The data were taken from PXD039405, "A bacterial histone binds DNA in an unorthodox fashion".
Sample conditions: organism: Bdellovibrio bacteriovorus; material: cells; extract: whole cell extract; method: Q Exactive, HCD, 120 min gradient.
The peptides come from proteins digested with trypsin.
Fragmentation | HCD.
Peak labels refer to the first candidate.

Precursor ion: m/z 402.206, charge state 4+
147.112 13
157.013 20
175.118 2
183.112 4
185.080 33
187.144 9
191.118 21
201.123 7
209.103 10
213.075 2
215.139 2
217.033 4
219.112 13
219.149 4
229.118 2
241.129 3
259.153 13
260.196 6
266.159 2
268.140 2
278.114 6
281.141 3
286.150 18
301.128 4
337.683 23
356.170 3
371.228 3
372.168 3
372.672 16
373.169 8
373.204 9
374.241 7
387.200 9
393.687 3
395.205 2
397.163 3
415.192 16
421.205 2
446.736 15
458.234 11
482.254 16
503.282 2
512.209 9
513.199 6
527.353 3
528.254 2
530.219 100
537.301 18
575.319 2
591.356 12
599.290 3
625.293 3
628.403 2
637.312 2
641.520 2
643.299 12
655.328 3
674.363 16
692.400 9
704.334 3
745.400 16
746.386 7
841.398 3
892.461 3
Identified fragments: 147.112 (y1) | 191.118 (internal-AF-CO) | 201.123 (internal-DL-CO) | 209.103 (internal-AH) | 219.112 (internal-AF) | 229.118 (internal-DL) | 260.196 (y2) | 268.140 (b2-H2O) | 278.114 (internal-YN) | 286.150 (b2) | 301.128 (internal-HY) | 337.683 (y5^2) | 356.170 (internal-FAH) | 372.168 (internal-AHY) | 373.204 (y6^2) | 374.241 (y3) | 387.200 (a3) | 415.192 (b3) | 446.736 (y7^2) | 482.254 (y8^2) | 512.209 (b4-H2O) | 528.254 (internal-HYNL) | 530.219 (b4) | 537.301 (y4) | 625.293 (b5-H2O) | 643.299 (b5) | 674.363 (y5) | 745.400 (y6) | 892.461 (y7)
Best match: REEDLAFAHYNLK
Match probability: 99%
Calculated monoisotopic mass: 1604.7947 Da
Intensity explained: 65%
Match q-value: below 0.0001
From protein: Acyl-coenzyme A dehydrogenase (B9G79_08260, A0A1Z3N7Y6)
Position in protein: 644-656
Protein's organism: Bdellovibrio bacteriovorus
Measured neutral mass: 1604.795 Da
Order not shown by the fragments: R1-E2